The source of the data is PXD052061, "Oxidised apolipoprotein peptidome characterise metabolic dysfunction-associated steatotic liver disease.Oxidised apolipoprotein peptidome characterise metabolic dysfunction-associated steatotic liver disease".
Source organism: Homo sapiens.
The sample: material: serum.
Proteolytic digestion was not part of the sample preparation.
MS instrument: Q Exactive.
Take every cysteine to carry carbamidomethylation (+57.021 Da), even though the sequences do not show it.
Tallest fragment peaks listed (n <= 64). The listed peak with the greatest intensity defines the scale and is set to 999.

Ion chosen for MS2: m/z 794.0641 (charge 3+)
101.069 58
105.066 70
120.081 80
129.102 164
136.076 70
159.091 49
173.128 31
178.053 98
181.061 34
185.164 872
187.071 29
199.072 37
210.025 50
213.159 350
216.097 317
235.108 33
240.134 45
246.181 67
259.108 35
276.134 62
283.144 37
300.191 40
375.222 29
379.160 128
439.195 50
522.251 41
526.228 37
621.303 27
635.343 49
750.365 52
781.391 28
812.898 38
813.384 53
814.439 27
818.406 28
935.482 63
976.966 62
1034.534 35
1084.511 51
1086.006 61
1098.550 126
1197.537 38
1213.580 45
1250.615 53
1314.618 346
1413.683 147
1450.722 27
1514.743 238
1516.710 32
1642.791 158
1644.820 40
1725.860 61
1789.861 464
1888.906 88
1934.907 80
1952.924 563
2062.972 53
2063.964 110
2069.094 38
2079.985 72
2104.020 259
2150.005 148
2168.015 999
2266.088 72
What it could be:
1. LVSQYFQTVTDYGKDLM(ox)EKV	99%
Modified residues: oxidation on M17
Calculated mass: 2379.1668 Da
Intensity explained: 82%
Backbone bonds with an ion: 16 of 19
Source protein: Apolipoprotein A-II (APOA2, P02652)
Protein positions: 33-52
Protein's organism: Homo sapiens
Order not fixed by the main ion series: L1-V2, G13-K14, K19-V20
Marked peaks: Imm-F = 120.081, Imm-Y = 136.076, a2 = 185.164, b2 = 213.159, internal-SQ = 216.097, y2 = 246.181, internal-FQ = 276.134, b3 = 300.191, y3 = 375.222, internal-SQY = 379.160, internal-QYF = 439.195, y4 = 522.251, internal-SQYF = 526.228, y5 = 635.343, y6 = 750.365, y14-H2O++ = 812.898, y14-NH3++ = 813.384, y8 = 935.482, y16++ = 976.966, y18++ = 1084.511, y9 = 1098.550, y10 = 1213.580, y11-CH4SO = 1250.615, y11 = 1314.618, y12 = 1413.683, y13 = 1514.743, y14 = 1642.791, y15-CH4SO = 1725.860, y15 = 1789.861, y16-H2O = 1934.907, y16 = 1952.924, y17-H2O = 2062.972, y17-NH3 = 2063.964, y18-CH4SO = 2104.020, y18-H2O = 2150.005, y18 = 2168.015